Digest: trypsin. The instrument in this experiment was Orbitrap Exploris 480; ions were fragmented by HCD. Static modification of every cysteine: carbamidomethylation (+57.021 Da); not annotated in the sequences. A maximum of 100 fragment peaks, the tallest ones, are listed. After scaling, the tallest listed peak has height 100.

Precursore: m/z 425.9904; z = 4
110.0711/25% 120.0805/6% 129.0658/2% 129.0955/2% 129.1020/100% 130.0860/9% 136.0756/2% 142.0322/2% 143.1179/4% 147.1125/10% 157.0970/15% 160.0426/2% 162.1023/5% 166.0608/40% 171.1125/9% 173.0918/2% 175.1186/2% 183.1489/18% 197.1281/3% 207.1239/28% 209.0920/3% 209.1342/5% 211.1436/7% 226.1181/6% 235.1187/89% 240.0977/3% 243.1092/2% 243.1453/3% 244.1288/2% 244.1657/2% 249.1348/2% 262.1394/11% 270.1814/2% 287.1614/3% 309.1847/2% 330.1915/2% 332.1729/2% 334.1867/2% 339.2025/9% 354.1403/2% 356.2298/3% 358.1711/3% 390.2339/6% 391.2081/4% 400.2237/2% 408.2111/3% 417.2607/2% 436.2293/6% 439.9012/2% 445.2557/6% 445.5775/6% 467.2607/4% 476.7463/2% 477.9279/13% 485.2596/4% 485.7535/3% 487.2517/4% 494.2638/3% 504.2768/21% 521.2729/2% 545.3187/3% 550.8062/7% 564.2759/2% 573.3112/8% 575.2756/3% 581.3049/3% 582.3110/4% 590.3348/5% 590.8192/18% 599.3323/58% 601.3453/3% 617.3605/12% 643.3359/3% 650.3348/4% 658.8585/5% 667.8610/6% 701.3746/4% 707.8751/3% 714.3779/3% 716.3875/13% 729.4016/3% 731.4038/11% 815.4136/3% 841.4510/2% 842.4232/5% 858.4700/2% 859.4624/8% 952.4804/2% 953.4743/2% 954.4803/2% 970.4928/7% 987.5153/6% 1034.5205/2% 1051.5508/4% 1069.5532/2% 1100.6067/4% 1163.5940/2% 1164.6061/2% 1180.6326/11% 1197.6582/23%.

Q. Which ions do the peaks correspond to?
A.
147.1125: y1 +K
262.1394: y2 +D
390.2339: y3 +K
504.2768: y4 +N
617.3605: y5 +L
309.1847: y5^2
731.4038: y6 +N
859.4624: y7 +Q
287.1614: y7^3
987.5153: y8 +Q
494.2638: y8^2
1100.6067: y9 +L
550.8062: y9^2
667.8610: y11^2 +HP
445.5775: y11^3
716.3875: y12^2 +P
477.9279: y12^3
171.1125: b2 +LG
270.1814: b3 +V
601.3453: b6 +PHP
129.1020: y1-18
130.0860: y1-17
244.1288: y2-18
487.2517: y4-17
714.3779: y6-17
841.4510: y7-18
970.4928: y8-17
485.2596: y8-18^2
485.7535: y8-17^2
658.8585: y11-18^2
707.8751: y12-17^2
590.3348: b11-18^2
143.1179: a2
157.0970: int. GV
183.1489: int. PL-28
197.1281: int. VP
207.1239: int. PH-28
211.1436: int. PL
235.1187: int. PH
243.1092: int. QN
243.1453: int. NK
332.1729: int. PHP
334.1867: int. VPH
339.2025: int. PLQ
356.2298: int. LNK
358.1711: int. NKD
391.2081: int. GVPH
445.2557: int. PHPL
467.2607: int. PLQQ
573.3112: int. PHPLQ
581.3049: int. PLQQN
701.3746: int. PHPLQQ
110.0711: immonium H

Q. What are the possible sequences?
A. LGVPHPLQQNLNKDK
Probability: 99%

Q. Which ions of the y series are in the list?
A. y1, y2, y3, y4, y5, y6, y7, y8, y9, y11 and y12.

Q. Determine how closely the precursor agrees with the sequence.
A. Theory gives m/z 425.9915; the error is then -2.6 ppm.

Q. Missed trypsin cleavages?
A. 1, C-terminal to K13.

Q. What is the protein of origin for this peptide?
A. Uncharacterized protein (LOC100306653, C6T0B5, Glycine max), residues 70 to 84.